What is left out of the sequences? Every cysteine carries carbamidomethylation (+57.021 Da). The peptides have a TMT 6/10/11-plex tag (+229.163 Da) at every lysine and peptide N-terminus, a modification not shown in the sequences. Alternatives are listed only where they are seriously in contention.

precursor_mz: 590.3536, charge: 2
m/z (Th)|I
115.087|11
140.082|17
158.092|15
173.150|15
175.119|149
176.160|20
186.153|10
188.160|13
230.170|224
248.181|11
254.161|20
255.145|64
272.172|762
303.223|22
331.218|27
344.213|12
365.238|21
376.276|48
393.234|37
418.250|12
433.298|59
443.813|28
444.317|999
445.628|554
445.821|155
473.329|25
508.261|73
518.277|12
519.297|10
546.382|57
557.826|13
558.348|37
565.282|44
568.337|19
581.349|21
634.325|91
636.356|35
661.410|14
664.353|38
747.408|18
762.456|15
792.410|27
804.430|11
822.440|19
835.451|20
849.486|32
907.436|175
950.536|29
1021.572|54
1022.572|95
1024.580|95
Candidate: TSTDIGK
ID confidence: 90%
Mods: only the fixed ones
Chemical formula: C45[13C]8H92N10[15N]2O17
Calculated mass: 1178.6912 Da
Mass error: +1.2 ppm
Bond coverage: 6 of 6
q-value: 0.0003
Precursor neutral mass: 1178.693 Da
Residues whose order the peaks leave open: none
Explained peaks: y_1 +K = 376.276, y_2 +G = 433.298, y_3 +I = 546.382, y_4 +D = 661.410, y_5 +T = 762.456, y_6 +S = 849.486, b_1 +T = 331.218, b_2 +S = 418.250, b_3 +T = 519.297, b_4 +D = 634.325, b_5 +I = 747.408, b_6 +G = 804.430, a_1 = 303.223, precursor-H2O++ = 581.349, intact tag = 230.170

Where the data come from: Sample: Rattus norvegicus. Sample conditions: strain: INS-1E; material: cell lysate; medium: Krebs-Ringer bicarbonate HEPES buffer; multiplexed conditions: high glucose 16.7 mM and low glucose 2.5 mM at 5, 30 and 60 min. Enzyme used for proteolysis: trypsin. The peptides were measured on LTQ Orbitrap Elite.